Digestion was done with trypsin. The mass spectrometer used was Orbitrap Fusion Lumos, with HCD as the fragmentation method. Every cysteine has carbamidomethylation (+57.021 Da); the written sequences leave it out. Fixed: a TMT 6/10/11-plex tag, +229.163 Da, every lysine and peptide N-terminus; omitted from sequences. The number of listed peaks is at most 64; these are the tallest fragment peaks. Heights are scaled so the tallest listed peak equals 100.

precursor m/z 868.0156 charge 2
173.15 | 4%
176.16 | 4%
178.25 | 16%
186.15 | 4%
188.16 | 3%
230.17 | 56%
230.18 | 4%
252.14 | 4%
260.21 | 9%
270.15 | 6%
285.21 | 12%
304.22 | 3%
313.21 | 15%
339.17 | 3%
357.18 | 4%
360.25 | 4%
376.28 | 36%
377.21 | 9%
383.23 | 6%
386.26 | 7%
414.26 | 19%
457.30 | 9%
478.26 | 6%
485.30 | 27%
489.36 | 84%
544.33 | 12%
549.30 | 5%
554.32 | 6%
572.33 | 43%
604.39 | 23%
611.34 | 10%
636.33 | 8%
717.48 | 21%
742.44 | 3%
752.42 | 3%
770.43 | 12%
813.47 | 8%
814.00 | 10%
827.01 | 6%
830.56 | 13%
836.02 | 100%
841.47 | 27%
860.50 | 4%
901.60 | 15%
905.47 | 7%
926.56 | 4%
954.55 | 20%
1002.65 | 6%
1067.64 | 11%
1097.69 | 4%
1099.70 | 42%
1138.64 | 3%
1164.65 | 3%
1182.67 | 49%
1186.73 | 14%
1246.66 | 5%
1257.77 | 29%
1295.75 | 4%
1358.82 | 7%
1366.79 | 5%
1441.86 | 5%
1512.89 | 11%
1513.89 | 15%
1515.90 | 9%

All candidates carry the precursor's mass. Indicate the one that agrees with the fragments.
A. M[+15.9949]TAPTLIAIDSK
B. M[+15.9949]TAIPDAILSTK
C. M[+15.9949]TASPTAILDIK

Option C.

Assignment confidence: 99%
Labelled peaks:
- whole tag, 230.17
- PTA-H2O internal, 252.14
- PTA internal, 270.15
- TASP internal, 357.18
- y1, 376.28
- b1, 377.21
- PTAI internal, 383.23
- b2-CH4SO, 414.26
- b2, 478.26
- b3-CH4SO, 485.30
- y2, 489.36
- b3, 549.30
- b4-CH4SO, 572.33
- y3, 604.39
- PTAILD internal, 611.34
- b4, 636.33
- y4, 717.48
- b6-CH4SO, 770.43
- y5, 830.56
- parent-CH4SO²⁺, 836.02
- b7-CH4SO, 841.47
- y6, 901.60
- b7, 905.47
- b8-CH4SO, 954.55
- y7, 1002.65
- b9-CH4SO, 1067.64
- y8, 1099.70
- b10-CH4SO, 1182.67
- y9, 1186.73
- b10, 1246.66
- y10, 1257.77
- b11-CH4SO, 1295.75
- y11, 1358.82